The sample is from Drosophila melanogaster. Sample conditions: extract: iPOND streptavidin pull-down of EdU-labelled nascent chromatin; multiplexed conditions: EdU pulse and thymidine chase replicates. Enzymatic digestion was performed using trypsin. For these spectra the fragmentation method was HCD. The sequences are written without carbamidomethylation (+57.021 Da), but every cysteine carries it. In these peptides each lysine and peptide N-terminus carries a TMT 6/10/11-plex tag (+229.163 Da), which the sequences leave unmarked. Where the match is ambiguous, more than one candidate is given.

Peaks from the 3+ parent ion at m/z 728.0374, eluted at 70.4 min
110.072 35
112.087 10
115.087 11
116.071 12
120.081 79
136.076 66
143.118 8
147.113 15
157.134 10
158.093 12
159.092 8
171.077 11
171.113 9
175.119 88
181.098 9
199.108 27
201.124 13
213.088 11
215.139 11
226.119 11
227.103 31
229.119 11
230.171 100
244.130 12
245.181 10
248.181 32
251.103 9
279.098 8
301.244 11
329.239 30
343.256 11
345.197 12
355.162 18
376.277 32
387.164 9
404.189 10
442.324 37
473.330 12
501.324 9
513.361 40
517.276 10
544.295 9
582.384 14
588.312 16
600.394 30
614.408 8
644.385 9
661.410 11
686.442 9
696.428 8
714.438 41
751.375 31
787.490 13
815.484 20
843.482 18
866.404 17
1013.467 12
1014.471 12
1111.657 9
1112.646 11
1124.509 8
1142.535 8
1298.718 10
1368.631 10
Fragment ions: intact tag (230.17); y1 (175.12); immonium F (120.08); immonium Y (136.08); b5 (714.44); b3 (513.36); b2 (442.32); y6 (751.38); internal PE (227.10); b4 (600.39); b1 (329.24); internal TP (199.11); b6 (815.48); internal PEQ (355.16); y7 (866.40); y5 (588.31); b4-H2O (582.38); a6 (787.49); y8 iso1 (1014.47); y8 (1013.47); y1-NH3 (158.09); a1 (301.24); y4 (517.28); immonium R-NH3 (112.09); y3 (404.19); a5 (686.44); internal TP-H2O (181.10); internal TP-CO (171.11); internal DY-CO (251.10); y3-NH3 (387.16); internal DY (279.10); b5-H2O (696.43); y9-NH3 (1124.51)
Ranking: {"VLASNTPEQFDYAINDR": 0.99}
PTMs: only the fixed ones
Elemental formula: C93[13C]4H149N24[15N]O32
Precursor mass error: -0.1 ppm
Bond coverage: 13 of 16
Protein match: ATPase family AAA domain-containing protein 3A homolog (bor, Q9VEX6)
Position in protein: 456-472
Organism: Drosophila melanogaster
Neutral mass: 2181.090 Da
Specificity: one end was not made by the enzyme
Stretches of unproven order: P7-Q9, N15-D16